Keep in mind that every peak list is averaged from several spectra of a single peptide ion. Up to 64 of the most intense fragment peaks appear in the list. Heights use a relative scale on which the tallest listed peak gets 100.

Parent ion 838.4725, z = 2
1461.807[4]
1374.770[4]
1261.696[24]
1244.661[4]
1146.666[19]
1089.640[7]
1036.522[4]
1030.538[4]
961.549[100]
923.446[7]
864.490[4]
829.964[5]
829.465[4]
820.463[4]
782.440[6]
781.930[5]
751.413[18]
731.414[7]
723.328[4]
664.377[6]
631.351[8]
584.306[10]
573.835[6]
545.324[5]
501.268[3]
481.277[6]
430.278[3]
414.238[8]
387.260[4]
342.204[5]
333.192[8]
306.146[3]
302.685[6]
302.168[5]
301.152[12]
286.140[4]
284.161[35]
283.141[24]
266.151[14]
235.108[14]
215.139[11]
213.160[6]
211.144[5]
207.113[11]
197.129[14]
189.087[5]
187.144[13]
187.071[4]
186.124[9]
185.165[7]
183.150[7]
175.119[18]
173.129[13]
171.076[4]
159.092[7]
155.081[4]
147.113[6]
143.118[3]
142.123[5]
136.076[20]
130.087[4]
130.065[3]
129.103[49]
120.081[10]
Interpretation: ITSLN[+0.9840]GKPISSFAALR [confident, 99%]
Mods: deamidation on N5; Theoretical neutral mass: 1674.9305 Da; Explained intensity: 66%; Bonds covered: 12 of 15; Source protein: Periplasmic serine endoprotease DegP (degP, P0C0V0); Species: Escherichia coli; Order taken from the database: S11-F12, A13-L15
Assigned peaks: 120.081 imm(F), 171.076 internal-TS-18, 175.119 y1, 183.150 internal-PI-28, 186.124 internal-GK, 187.144 a2, 189.087 internal-TS, 197.129 b2-18, 207.113 internal-SF-28, 211.144 internal-PI, 215.139 b2, 235.108 internal-SF, 284.161 b3-18, 286.140 internal-LN[+0.9840]G, 301.152 internal-N[+0.9840]GK, 302.168 b3, 306.146 internal-SFA, 414.238 internal-LN[+0.9840]GK, 430.278 y4, 481.277 y9^2, 545.324 y10^2, 573.835 y11^2, 631.351 y12^2, 664.377 y6, 731.414 y14^2, 751.413 y7, 781.930 y15^2, 782.440 y15^2 iso1, 829.465 precursor-18^2, 829.964 precursor-17^2, 864.490 y8, 961.549 y9, 1089.640 y10, 1146.666 y11, 1244.661 y12-17, 1261.696 y12, 1374.770 y13, 1461.807 y14

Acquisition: organism=Escherichia coli. Frag. method: HCD.